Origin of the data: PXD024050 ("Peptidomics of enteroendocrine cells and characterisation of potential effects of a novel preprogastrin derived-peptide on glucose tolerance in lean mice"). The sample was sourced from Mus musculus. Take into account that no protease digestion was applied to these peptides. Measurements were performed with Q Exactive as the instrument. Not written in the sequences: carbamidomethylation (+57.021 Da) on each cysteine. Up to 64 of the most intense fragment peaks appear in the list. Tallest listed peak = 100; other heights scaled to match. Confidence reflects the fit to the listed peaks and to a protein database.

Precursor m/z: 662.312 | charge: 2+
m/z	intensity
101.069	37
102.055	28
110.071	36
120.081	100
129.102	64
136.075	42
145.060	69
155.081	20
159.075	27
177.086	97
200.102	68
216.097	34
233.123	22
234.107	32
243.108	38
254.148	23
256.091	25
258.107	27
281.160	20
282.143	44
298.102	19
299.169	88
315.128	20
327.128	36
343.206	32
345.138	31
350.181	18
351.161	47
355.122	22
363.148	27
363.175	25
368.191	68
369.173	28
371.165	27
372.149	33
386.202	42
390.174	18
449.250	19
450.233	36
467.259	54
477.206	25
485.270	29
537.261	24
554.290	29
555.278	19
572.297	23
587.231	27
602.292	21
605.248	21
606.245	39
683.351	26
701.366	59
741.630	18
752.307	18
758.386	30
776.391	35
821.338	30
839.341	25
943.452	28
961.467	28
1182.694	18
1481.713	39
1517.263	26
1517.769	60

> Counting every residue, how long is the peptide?
It contains 14 residues.

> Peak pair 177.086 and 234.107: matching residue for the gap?
Taking the difference yields 57.021, in agreement with glycine (G), residue mass 57.021.

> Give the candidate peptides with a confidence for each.
QAVSVSFGGQEGSA
Certainty: 0.99

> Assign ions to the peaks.
a1 101.069, Imm-E 102.055, Imm-F 120.081, internal-GS 145.060, y2-H2O 159.075, y2 177.086, b2 200.102, y3-H2O 216.097, y3 234.107, internal-GGQ 243.108, internal-QE 258.107, b3-H2O 281.160, b3-NH3 282.143, b3 299.169, internal-GQE 315.128, y4-H2O 345.138, y4 363.148, b4-H2O 368.191, b4-NH3 369.173, internal-GGQE 372.149, b4 386.202, internal-FGGQ 390.174, b5-H2O 467.259, b5 485.270, b6-H2O 554.290, b6-NH3 555.278, b6 572.297, y7 605.248, b8-H2O 758.386, b8 776.391, y9-H2O 821.338, y9 839.341, b10-H2O 943.452, b10 961.467

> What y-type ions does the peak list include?
y2, y3, y4, y7 and y9.

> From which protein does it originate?
Alpha-defensin 21 (Defa21, Q8C1P2), residues 40 to 53; number of other genes with the same peptide: 1.

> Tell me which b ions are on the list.
b2, b3, b4, b5, b6, b8 and b10.

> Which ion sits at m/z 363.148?
The signal at m/z 363.148 corresponds to y4, namely the last 4 residues (EGSA), charge 1+.